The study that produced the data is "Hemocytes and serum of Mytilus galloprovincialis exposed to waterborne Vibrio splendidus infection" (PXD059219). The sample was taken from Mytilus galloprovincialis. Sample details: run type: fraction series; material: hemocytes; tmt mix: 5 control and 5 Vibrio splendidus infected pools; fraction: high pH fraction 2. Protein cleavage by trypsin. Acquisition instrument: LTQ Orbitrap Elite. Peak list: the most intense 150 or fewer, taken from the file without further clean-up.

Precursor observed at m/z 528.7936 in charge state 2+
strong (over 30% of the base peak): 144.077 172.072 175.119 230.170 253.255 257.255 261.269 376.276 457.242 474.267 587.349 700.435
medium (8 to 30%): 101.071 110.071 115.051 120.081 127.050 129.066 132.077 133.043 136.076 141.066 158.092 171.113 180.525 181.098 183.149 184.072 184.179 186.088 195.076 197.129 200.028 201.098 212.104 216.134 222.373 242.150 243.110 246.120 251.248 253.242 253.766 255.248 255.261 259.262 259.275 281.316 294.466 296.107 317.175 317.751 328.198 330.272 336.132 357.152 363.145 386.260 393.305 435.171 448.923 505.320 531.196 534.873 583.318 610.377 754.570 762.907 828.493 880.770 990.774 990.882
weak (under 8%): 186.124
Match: (cam)-GGGQIIPTTR, probability 85%
Mods: carbamidomethylation on the N-terminus; Molecular formula: C44H77N15O15; Theoretical neutral mass: 1055.5724 Da; Error: +0.3 ppm; Share of listed intensity explained: 30%; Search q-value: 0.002; Source protein: Elongation factor 2 (MGAL_10B026869, A0A8B6EYD8); Position in protein: 701-710; Precursor neutral mass: 1055.573 Da
Marked peaks: y_4 = 474.27 | y_5 = 587.35 | y_1 = 175.12 | b_2 = 172.07 | y_6 = 700.44 | y_4-NH3 = 457.24 | a_2 = 144.08 | b_4 = 357.15 | imm. Q = 101.07 | GGQ internal = 243.11 | b_1 = 115.05 | y_7 = 828.49 | y_1-NH3 = 158.09 | b_6 = 583.32 | a_3 = 201.10